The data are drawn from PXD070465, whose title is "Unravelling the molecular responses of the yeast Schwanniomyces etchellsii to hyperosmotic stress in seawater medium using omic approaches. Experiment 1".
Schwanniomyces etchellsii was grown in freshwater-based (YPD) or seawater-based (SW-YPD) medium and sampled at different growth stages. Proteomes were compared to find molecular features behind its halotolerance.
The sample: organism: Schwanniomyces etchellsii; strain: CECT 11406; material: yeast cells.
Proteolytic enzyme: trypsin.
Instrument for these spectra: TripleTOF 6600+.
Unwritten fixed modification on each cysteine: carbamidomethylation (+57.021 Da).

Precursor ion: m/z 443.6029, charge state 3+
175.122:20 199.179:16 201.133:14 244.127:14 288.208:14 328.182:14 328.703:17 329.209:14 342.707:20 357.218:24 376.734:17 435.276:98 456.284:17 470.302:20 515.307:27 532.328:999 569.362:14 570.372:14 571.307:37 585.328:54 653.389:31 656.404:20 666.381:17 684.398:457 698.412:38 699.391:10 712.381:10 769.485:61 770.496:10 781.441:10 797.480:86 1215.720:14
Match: LDKIDVLPFLR [99%]
Mods: none | Monoisotopic mass: 1327.7864 Da | Precursor mass error: +0.4 ppm | Explained intensity: 88% | Bonds covered: 9 of 10 | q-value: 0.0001 | Residues whose order the peaks leave open: D2-K3
Peak assignments:
y1	175.122
y2	288.208
y3	435.276
y4	532.328
y10	1215.720
b3	357.218
b4	470.302
b5	585.328
b6	684.398
b6++	342.707
b7	797.480
y4-NH3	515.307
b6-H2O	666.381
a6	656.404
a7	769.485
KIDV internal	456.284